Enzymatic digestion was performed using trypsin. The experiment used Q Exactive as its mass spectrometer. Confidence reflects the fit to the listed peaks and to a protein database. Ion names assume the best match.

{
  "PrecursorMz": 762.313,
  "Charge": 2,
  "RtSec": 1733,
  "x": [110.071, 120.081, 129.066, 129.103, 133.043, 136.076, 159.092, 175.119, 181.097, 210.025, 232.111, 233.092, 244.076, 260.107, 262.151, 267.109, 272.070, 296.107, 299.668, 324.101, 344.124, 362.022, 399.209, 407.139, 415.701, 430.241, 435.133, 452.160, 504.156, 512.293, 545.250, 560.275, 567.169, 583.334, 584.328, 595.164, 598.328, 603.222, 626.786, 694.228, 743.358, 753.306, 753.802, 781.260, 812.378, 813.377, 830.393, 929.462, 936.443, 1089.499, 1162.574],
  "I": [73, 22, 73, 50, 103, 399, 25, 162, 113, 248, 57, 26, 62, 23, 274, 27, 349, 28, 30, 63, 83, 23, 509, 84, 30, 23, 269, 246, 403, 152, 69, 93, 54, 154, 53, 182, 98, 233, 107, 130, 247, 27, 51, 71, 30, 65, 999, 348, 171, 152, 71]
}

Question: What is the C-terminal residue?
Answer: Residue: arginine (R).

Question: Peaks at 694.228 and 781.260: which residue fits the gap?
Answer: The difference is 87.032, which corresponds to serine (S), residue mass 87.032.

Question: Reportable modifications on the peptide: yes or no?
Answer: Yes, the peptide has cyclisation to pyroglutamate on the N-terminus, carbamidomethylation on C2, carbamidomethylation on C4 and carbamidomethylation on C7.

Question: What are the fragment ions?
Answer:
175.119 → y1 +R
262.151 → y2 +S
399.209 → y3 +H
512.293 → y4 +I
583.334 → y5 +A
743.358 → y6 +C(cam)
830.393 → y7 +S
415.701 → y7 2+
929.462 → y8 +V
1089.499 → y9 +C(cam)
545.250 → y9 2+
626.786 → y10 2+ +Y
272.070 → b2 +(pyro)-QC(cam)
435.133 → b3 +Y
595.164 → b4 +C(cam)
694.228 → b5 +V
781.260 → b6 +S
812.378 → y7-H2O
244.076 → a2
407.139 → a3
567.169 → a4
753.306 → p-H2O 2+
753.802 → p-NH3 2+
232.111 → C(cam)V-CO internal
260.107 → C(cam)V internal
296.107 → C(cam)Y-CO internal
324.101 → C(cam)Y internal
110.071 → imm H
133.043 → imm C(cam)
136.076 → imm Y

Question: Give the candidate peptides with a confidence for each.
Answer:
1. (pyro)-QC(cam)YC(cam)VSC(cam)AIHSR | 0.99

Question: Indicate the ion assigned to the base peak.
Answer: m/z 830.393 corresponds to y7, i.e. the last 7 residues (SCAIHSR), charge 1+.

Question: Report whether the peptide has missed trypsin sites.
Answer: No missed sites.